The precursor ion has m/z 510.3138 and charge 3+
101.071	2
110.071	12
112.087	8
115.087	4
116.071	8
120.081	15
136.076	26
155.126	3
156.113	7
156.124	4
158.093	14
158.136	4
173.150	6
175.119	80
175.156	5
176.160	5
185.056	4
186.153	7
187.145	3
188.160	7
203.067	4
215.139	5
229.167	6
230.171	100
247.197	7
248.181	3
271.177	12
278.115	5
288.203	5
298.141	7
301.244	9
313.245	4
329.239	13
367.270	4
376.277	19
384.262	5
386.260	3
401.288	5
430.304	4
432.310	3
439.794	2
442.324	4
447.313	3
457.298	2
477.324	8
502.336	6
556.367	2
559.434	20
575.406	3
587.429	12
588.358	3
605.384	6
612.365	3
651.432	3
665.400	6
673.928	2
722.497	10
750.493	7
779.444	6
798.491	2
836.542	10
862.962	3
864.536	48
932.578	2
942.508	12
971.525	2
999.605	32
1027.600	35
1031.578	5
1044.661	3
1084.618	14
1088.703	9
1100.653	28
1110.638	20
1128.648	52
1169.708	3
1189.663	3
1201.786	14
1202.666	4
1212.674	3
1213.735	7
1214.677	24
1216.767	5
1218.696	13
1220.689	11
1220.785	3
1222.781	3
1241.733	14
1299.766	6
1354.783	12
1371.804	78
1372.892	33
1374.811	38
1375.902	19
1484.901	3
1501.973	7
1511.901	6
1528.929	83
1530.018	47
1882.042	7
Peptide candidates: {"[+229.1629]-K[+229.1629]YNYTLLR": 0.99}
Bonds covered: 7 of 7 | Measured neutral mass: 1527.920 Da
Annotated peaks: 112.087 is Imm-R-NH3; 136.076 is Imm-Y; 158.093 is y1-NH3; 175.119 is y1; 230.171 is whole tag; 271.177 is y2-NH3; 288.203 is y2; 384.262 is y3-NH3; 401.288 is y3; 502.336 is y4; 559.434 is a1; 587.429 is b1; 612.365 is b6-H2O²⁺; 665.400 is y5; 722.497 is a2; 750.493 is b2; 779.444 is y6; 836.542 is a3; 864.536 is b3; 942.508 is y7; 999.605 is a4; 1027.600 is b4; 1100.653 is a5; 1110.638 is b5-H2O; 1128.648 is b5; 1213.735 is a6; 1241.733 is b6; 1528.929 is p

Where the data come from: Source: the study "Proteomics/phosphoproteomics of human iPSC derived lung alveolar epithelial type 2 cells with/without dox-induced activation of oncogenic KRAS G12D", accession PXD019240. The sample comes from Homo sapiens. Recorded for this sample: strain: iPSC line with NKX2-1 GFP and SFTPC tdTomato reporters; material: iPSC-derived alveolar epithelial type 2 cells; genotype: doxycycline-inducible KRAS G12D in AAVS1; extract: whole proteome; tmt mix: doxycycline vs vehicle. Protease used: trypsin. The peptides were measured on Q Exactive HF-X. Fragment m/z values are singly charged equivalents where a charge could be assigned, and as recorded otherwise.